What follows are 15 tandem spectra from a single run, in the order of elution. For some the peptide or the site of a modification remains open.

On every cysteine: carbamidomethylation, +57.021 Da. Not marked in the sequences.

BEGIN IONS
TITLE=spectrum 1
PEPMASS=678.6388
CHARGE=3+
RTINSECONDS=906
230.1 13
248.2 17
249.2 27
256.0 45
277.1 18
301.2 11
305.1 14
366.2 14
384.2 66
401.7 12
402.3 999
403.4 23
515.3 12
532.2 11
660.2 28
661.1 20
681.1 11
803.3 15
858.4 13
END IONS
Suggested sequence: NSVQTSVEDSSSN[+0.9840]SQHQAK
Est. probability: 0.40
Other possibilities: NSVQTSVEDSSSNSQHQ[+0.9840]AK (0.05); NSVQTSVEDSSSNSQ[+0.9840]HQAK (0.05)
Observed mass: 2032.895 Da
Assignments, assuming the first: no ion series assigned

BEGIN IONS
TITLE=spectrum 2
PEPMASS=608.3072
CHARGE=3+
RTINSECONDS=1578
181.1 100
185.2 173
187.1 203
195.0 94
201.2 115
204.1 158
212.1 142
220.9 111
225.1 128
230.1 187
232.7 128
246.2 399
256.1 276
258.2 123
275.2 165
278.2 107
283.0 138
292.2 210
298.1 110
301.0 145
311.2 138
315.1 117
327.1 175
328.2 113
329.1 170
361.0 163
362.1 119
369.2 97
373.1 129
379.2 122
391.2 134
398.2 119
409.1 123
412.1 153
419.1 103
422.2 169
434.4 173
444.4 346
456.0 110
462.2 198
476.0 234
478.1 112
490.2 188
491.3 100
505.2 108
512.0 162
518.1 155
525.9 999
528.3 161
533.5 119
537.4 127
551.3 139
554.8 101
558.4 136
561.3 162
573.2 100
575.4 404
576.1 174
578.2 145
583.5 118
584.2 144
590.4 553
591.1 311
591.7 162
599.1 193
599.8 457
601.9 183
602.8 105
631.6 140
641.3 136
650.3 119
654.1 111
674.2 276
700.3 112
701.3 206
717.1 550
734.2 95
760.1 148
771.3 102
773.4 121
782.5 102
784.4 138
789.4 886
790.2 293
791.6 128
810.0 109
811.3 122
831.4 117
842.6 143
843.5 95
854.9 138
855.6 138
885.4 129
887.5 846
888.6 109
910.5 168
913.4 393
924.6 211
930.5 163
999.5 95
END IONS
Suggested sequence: RNEQN[+0.9840]GAAAHVIAEDVK
Est. probability: 0.90
Other possibilities: RN[+0.9840]EQNGAAAHVIAEDVK (0.05)
Calculated mass: 1821.8969 Da | Observed mass: 1821.900 Da
Assignments, assuming the first: 246.2 y2+ | 361.0 y3+ | 490.2 y4+ | 525.9 b10++ | 528.3 b4+ | 561.3 y5+ | 575.4 b11++ | 591.1 y12++ | 674.2 y6+ | 700.3 b6+ | 771.3 b7+ | 773.4 y7+ | 789.4 b15++ | 910.5 y8+ | 913.4 b9+

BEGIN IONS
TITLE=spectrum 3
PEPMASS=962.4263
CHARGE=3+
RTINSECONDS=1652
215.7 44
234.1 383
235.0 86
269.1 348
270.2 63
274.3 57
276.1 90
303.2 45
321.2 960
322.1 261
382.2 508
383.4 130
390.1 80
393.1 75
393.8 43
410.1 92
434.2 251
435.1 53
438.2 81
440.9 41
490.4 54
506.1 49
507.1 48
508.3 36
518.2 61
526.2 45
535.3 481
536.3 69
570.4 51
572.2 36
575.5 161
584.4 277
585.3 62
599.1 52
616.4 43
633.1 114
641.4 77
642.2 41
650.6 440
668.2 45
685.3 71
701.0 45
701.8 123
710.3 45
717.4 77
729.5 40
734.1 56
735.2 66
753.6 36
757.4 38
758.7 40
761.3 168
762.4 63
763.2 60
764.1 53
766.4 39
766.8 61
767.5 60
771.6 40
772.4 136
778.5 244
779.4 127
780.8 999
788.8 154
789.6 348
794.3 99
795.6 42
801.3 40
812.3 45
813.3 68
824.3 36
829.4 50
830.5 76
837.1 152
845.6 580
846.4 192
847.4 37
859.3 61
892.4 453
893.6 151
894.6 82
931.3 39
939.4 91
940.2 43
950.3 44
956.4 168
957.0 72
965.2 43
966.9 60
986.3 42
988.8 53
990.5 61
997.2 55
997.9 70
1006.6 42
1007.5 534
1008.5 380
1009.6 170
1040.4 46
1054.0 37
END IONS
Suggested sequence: unidentified
Observed mass: 2884.257 Da

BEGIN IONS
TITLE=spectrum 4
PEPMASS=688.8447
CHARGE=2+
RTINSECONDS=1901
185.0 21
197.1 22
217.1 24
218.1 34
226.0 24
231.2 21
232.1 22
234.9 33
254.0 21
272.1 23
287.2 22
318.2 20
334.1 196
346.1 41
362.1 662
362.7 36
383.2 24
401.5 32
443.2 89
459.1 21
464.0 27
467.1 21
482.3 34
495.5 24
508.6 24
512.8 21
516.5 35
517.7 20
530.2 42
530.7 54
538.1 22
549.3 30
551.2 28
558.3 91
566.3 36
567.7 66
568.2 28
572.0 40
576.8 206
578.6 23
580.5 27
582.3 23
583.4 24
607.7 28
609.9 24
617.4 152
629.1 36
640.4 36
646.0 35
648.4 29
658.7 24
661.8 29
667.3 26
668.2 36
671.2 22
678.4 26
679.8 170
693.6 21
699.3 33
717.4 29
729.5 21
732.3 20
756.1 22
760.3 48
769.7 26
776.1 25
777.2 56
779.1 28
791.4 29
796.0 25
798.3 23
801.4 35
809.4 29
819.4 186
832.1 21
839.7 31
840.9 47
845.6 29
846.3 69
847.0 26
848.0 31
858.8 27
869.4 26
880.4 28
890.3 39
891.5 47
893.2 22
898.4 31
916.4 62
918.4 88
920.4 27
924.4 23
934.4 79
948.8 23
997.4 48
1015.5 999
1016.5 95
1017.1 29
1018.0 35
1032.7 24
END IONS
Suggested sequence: NSCITSPSAPSKK
Est. probability: 0.60
Observed mass: 1375.675 Da
Assignments: 185.0 b2-NH3+ | 334.1 a3+ | 362.1 b3+ or y3+ | 443.2 y9-H2O++ or y9-NH3++ | 558.3 b5-H2O+ | 617.4 y6+ | 679.8 prec-H2O++ | 760.3 b7+ | 801.4 y8+ | 819.4 a8+ | 918.4 b9+ | 1015.5 y10+ | 1016.5 y10+ isotope

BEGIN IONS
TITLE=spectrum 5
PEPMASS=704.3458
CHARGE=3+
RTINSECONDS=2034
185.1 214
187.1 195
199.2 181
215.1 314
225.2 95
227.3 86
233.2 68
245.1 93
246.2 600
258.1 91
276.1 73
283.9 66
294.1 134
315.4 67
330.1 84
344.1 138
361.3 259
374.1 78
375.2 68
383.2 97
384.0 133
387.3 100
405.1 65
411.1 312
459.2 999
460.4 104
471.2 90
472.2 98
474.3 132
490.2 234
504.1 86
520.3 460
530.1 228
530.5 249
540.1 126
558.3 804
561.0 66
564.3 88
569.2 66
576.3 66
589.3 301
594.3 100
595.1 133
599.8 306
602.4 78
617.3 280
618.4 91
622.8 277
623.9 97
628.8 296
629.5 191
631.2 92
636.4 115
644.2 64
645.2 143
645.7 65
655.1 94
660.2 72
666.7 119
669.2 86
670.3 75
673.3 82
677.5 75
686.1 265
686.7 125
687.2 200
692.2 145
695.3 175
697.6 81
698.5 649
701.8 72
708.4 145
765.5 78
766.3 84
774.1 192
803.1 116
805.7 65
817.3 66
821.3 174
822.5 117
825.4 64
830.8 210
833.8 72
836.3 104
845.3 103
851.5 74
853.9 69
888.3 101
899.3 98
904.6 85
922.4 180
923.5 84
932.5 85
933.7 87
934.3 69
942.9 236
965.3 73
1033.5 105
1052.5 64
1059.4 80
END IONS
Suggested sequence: LLSHLEETQ[+0.9840]HTISTDEEK
Est. probability: 0.80
Other possibilities: LLSHLEETQHTISTDEEK selected as M+1 (0.15)
Observed mass: 2110.016 Da
Assignments, assuming the first: 199.2 a2+ | 227.3 b2+ | 276.1 y2+ | 405.1 y3+ | 411.1 y7++ | 520.3 y4+ | 530.5 y9++ | 564.3 b5+ | 595.1 y10++ or b10++ | 599.8 y15+++ | 645.2 y11++ | 698.5 prec-H2O+++ | 708.4 y6+ | 765.5 y13-H2O++ | 821.3 y7+ | 853.9 b15++ | 899.3 y15++ | 922.4 y8+ | 942.9 y16++ | 1052.5 b9+ | 1059.4 y9+

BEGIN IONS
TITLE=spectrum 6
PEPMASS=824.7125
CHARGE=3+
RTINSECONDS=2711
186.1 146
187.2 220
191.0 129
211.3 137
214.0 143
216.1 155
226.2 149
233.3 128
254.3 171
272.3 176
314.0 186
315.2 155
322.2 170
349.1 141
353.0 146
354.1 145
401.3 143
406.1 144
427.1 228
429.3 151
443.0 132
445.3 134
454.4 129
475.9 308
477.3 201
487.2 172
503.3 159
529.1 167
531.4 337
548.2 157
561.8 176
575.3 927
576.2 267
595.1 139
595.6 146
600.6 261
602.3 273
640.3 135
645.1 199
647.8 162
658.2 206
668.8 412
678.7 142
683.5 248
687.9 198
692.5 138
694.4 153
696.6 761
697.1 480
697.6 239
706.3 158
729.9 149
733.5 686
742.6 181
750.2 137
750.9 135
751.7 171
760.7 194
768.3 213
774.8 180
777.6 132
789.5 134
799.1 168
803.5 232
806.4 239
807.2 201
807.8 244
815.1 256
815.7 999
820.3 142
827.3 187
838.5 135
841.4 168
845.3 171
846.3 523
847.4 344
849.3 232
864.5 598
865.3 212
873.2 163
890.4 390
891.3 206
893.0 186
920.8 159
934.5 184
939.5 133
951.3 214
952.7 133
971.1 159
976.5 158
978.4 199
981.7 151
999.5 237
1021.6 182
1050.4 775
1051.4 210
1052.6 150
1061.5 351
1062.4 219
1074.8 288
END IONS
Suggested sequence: LSHPGQLMSQPSSACDSLPESDK selected as M+1
Est. probability: 0.99
Calculated mass: 2470.1104 Da | Observed mass: 2471.116 Da (M+1 peak)
Assignments: 349.1 y3+ | 575.3 y5+ | 576.2 y5+ isotope | 602.3 b6-H2O+ | 696.6 y13++ | 733.5 b7+ | 846.3 b8-H2O+ | 847.4 b8-H2O+ isotope | 864.5 b8+ | 890.4 y8+ | 891.3 y8+ isotope | 1050.4 y9+ | 1051.4 y9+ isotope

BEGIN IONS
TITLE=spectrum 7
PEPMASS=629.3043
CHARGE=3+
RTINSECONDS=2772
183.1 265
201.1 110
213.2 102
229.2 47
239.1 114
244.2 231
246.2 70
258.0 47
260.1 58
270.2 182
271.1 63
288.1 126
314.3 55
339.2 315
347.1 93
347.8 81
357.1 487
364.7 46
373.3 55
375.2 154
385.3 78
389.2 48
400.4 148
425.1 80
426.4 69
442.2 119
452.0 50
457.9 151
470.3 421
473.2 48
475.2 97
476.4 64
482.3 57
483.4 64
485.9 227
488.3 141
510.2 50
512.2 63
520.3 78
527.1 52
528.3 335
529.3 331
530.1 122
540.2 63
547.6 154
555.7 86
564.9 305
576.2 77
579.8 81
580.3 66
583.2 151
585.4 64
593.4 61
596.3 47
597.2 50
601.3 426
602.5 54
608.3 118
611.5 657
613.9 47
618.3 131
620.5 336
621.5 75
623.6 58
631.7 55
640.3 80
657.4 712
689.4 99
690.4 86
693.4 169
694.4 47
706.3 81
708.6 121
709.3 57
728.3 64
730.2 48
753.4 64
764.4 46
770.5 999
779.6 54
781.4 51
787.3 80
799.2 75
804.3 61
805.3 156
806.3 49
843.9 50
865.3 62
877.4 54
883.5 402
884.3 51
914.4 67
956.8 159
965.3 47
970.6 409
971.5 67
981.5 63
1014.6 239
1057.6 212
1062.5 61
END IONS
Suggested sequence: AVSVGEAGGAGDPGAAAGDSLR selected as M+1
Est. probability: 0.90
Calculated mass: 1883.8973 Da | Observed mass: 1884.891 Da (M+1 peak)
Assignments: 258.0 b3+ | 270.2 y2-H2O+ | 288.1 y2+ | 339.2 b4-H2O+ | 357.1 b4+ | 375.2 y3+ | 457.9 y10++ | 579.8 y13++ | 596.3 b7-H2O+ | 618.3 y6+ | 689.4 y7+ | 728.3 b9+ | 914.4 y10+

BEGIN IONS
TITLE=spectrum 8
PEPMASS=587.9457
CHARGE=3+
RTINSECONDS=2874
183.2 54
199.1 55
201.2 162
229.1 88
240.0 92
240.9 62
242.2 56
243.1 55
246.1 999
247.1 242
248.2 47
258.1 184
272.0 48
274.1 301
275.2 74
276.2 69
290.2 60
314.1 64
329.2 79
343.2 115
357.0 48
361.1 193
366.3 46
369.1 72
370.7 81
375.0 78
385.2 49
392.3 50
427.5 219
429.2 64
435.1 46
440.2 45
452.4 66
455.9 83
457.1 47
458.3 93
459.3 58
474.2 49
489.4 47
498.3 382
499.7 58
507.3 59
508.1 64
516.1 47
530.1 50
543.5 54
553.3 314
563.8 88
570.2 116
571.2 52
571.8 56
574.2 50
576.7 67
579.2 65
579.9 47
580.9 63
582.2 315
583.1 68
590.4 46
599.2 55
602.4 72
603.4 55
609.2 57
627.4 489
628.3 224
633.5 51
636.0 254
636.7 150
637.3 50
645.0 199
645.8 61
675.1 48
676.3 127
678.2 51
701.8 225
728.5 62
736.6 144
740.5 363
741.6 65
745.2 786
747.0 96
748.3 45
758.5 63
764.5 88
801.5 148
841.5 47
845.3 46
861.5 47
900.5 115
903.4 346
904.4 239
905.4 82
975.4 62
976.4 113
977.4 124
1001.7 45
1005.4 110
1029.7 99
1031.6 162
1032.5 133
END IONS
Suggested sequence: CLSLQEQYLEAHDR
Est. probability: 0.99
Calculated mass: 1760.8152 Da | Observed mass: 1760.815 Da | Termini: one end was not made by the enzyme
Assignments: 246.1 a2+ | 274.1 b2+ | 290.2 y2+ | 343.2 b3-H2O+ | 361.1 b3+ | 427.5 y3+ | 452.4 y7++ | 474.2 b4+ | 498.3 y4+ | 580.9 y9++ | 582.2 prec-H2O+++ | 602.4 b5+ | 627.4 y5+ | 628.3 y5+ isotope | 636.0 y10-H2O++ | 645.0 y10++ | 701.8 y11++ | 740.5 y6+ | 741.6 y6+ isotope | 745.2 y12++ | 801.5 y13++ | 903.4 y7+ | 904.4 y7+ isotope | 1031.6 y8+ | 1032.5 y8+ isotope

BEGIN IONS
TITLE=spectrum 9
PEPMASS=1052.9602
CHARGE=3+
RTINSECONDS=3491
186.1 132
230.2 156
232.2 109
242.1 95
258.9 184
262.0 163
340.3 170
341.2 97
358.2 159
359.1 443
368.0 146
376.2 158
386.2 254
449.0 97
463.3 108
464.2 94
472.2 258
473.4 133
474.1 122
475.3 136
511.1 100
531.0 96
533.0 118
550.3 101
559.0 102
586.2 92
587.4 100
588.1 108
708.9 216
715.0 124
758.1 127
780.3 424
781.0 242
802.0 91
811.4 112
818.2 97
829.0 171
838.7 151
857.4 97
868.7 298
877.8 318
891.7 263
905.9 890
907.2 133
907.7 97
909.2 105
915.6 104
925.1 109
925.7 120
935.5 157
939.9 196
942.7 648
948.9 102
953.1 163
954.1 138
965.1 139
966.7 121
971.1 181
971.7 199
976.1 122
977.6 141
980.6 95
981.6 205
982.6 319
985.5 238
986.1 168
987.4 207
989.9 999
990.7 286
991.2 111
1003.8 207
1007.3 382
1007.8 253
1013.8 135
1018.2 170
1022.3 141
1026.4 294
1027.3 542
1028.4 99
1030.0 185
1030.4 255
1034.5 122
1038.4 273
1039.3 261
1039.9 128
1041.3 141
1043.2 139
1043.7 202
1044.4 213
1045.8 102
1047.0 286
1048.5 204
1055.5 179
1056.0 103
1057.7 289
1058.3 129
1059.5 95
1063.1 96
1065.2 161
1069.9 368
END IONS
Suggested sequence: not identified
Observed mass: 3155.859 Da

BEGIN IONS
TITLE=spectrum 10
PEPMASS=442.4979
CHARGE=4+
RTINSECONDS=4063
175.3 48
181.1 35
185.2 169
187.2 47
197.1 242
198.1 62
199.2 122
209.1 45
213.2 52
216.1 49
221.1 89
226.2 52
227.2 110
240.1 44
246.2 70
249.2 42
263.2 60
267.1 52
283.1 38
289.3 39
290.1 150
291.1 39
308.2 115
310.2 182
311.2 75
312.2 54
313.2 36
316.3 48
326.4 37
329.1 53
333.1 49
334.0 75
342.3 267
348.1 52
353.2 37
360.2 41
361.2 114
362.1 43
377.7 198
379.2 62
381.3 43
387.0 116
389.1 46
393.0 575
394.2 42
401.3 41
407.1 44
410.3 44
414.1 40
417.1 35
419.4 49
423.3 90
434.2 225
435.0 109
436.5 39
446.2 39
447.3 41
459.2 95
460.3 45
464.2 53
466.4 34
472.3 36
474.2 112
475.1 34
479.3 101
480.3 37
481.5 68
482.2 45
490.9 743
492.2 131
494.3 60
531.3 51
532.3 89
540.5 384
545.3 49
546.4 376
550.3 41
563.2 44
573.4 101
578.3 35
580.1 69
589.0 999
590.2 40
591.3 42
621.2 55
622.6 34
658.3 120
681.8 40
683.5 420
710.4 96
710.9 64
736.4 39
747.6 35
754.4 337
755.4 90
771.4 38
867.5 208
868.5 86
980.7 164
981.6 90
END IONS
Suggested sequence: ALYGSVPVLLAHSFHR
Est. probability: 0.99
Calculated mass: 1765.9628 Da | Observed mass: 1765.962 Da | Termini: one end was not made by the enzyme
Assignments: 175.3 y1+ | 185.2 b2+ | 342.3 y5++ | 348.1 b3+ | 377.7 y6++ | 393.0 y10+++ | 434.2 y7++ | 459.2 y3+ | 474.2 b5-H2O+ or y13+++ | 490.9 y8++ | 492.2 b5+ | 540.5 y9++ | 546.4 y4+ | 573.4 b6-H2O+ | 589.0 y10++ | 591.3 b6+ | 683.5 y5+ | 710.4 y13++ | 754.4 y6+ | 755.4 y6+ isotope | 867.5 y7+ | 868.5 y7+ isotope | 980.7 y8+ | 981.6 y8+ isotope

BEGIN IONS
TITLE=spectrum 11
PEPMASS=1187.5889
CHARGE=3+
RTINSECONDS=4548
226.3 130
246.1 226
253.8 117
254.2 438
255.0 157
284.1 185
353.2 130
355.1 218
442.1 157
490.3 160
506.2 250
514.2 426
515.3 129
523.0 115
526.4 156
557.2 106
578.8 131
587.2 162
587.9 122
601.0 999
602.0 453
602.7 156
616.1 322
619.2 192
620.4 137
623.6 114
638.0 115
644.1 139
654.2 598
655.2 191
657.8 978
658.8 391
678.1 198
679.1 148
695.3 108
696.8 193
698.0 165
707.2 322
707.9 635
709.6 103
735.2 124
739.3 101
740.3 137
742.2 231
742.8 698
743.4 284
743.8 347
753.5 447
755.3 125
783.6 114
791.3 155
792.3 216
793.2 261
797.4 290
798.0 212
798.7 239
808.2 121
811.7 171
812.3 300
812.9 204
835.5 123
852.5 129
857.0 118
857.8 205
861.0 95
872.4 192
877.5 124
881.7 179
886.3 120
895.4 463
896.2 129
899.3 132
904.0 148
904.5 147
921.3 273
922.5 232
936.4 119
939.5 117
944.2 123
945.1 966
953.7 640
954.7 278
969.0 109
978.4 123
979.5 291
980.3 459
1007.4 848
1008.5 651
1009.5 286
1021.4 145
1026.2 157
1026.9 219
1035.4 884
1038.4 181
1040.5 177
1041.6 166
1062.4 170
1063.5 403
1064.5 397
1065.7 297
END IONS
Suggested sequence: RPHDYQ[+0.9840]PLPGMSENPSVYVPGVVSTVVPDSAHK
Est. probability: 0.45
Other possibilities: RPHDYQPLPGMSEN[+0.9840]PSVYVPGVVSTVVPDSAHK (0.40)
Observed mass: 3559.745 Da
Assignments, assuming the first: 253.8 b4++ | 254.2 b2+ | 284.1 y2+ | 355.1 y3+ | 442.1 y4+ | 506.2 b4+ | 557.2 y5+ | 654.2 y6+ | 655.2 y6+ isotope | 753.5 y7+ | 852.5 y8+ | 861.0 b15++ | 877.5 y17++ or b7-H2O+ | 895.4 b7+ | 896.2 b7+ isotope | 904.5 b16++ | 921.3 y18++ | 953.7 y9+ | 954.7 y9+ isotope | 1035.4 b18++ | 1040.5 y10+

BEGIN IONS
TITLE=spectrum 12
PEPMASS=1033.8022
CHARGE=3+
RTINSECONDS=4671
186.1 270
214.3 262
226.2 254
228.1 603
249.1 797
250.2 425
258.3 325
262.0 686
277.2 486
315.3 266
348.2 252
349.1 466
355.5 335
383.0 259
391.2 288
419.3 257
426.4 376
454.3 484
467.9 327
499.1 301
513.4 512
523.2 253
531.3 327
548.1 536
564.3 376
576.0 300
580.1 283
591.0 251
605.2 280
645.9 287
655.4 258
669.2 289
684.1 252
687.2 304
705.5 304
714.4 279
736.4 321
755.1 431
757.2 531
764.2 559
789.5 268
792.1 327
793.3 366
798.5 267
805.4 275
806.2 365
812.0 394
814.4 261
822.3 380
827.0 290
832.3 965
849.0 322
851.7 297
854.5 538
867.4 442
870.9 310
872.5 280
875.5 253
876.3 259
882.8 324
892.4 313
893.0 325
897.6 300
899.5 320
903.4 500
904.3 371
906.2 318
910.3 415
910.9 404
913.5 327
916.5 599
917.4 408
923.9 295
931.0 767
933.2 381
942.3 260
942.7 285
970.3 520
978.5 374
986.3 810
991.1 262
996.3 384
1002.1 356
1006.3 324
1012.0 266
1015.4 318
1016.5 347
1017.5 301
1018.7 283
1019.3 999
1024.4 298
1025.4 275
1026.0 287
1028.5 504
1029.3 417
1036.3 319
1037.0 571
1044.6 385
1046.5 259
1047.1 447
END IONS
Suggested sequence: none found
Observed mass: 3098.385 Da

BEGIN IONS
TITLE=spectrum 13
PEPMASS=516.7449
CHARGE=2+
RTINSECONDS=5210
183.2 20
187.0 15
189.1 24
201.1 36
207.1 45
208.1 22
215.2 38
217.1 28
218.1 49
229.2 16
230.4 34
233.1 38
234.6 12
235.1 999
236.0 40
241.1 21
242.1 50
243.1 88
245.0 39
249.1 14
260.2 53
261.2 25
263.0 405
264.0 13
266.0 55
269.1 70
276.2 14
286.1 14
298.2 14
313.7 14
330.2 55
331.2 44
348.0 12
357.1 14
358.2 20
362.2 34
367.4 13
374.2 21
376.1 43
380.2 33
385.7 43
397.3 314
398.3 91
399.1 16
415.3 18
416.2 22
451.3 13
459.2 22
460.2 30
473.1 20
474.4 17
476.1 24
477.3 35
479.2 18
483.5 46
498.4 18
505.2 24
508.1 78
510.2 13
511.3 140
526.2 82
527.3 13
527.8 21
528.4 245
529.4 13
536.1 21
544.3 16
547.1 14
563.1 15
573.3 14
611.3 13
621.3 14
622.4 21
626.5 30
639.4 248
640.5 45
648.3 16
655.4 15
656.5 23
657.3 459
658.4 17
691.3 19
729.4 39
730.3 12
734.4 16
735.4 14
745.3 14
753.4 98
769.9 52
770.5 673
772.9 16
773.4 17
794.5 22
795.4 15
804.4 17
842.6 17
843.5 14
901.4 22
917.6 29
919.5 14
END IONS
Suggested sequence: N[+0.9840]FLEMHQL
Est. probability: 0.99
Calculated mass: 1031.4746 Da | Observed mass: 1031.475 Da
Assignments: 235.1 a2+ | 243.1 y2-NH3+ | 245.0 b2-H2O+ | 260.2 y2+ | 263.0 b2+ | 358.2 b3-H2O+ | 376.1 b3+ | 380.2 y3-NH3+ | 397.3 y3+ | 398.3 y3+ isotope | 505.2 b4+ | 511.3 y4-NH3+ | 528.4 y4+ | 529.4 y4+ isotope | 639.4 y5-H2O+ | 640.5 y5-H2O+ isotope | 657.3 y5+ | 658.4 y5+ isotope | 753.4 y6-NH3+ | 770.5 y6+ | 901.4 b7+ | 917.6 y7+

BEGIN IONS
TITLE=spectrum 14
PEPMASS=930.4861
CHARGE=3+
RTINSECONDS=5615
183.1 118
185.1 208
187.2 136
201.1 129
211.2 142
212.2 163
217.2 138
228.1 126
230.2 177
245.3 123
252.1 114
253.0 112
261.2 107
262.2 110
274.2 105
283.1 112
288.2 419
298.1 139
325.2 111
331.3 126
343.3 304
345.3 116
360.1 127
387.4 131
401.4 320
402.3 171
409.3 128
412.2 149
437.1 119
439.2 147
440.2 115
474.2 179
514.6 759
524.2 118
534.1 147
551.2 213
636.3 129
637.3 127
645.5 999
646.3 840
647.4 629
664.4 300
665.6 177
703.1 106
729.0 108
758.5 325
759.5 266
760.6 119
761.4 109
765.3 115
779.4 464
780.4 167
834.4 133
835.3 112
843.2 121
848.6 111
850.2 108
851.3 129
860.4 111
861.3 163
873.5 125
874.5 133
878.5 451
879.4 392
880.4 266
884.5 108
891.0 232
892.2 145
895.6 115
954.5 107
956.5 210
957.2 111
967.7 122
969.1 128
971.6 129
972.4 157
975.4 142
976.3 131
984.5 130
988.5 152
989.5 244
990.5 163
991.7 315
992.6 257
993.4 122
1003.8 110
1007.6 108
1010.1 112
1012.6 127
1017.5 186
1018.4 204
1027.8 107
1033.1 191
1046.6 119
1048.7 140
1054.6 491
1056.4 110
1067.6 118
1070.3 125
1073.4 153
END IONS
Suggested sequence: ALLAPLASHEAGEAEPGSQERCLLLR selected as M+1
Est. probability: 0.98
Calculated mass: 2787.4338 Da | Observed mass: 2788.436 Da (M+1 peak)
Assignments: 185.1 b2+ | 288.2 y2+ | 401.4 y3+ | 514.6 y4+ | 779.4 b16++ | 874.5 b9+ | 1070.3 y19++

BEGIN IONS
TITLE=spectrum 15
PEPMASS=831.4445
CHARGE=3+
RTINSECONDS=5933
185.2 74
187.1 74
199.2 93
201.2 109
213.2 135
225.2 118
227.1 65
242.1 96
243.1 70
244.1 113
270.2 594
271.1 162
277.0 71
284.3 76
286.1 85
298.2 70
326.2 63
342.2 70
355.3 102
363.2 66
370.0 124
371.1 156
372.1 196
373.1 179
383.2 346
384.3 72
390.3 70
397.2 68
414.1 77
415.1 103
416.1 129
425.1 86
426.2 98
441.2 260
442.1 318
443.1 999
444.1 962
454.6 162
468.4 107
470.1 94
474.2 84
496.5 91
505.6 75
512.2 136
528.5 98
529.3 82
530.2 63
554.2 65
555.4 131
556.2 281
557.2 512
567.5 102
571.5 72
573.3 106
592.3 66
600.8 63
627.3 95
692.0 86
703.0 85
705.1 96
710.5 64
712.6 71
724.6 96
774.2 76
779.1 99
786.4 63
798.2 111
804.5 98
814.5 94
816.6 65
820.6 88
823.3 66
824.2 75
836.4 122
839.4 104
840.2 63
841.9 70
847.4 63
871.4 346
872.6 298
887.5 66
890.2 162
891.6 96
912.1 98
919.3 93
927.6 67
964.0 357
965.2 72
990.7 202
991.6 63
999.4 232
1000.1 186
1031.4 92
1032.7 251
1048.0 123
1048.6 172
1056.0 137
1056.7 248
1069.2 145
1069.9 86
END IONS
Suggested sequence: KPEEPQPPPKAVEVEAPPEPTPK selected as M+1
Est. probability: 0.45
Observed mass: 2491.312 Da (M+1 peak)
Assignments: 227.1 y2-NH3+ | 244.1 y2+ | 355.3 b3+ or b6++ | 383.2 y7++ | 442.1 y4+ | 554.2 y5-NH3+ | 571.5 y5+ | 836.4 y8+ | 1069.2 y20++

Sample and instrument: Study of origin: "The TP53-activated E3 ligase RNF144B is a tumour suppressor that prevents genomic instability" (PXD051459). Organism: Mus musculus. Recorded for this sample: material: oncogene-expressing (E1A, HRas G12V) mouse embryonic fibroblasts; genotype: control shRNA (Renilla); medium: DMEM with 10% FBS. The digesting enzyme was trypsin. Fragment spectra were generated by HCD and measured on Orbitrap Eclipse. Low-resolution MS/MS; allow 0.5 m/z on fragment masses.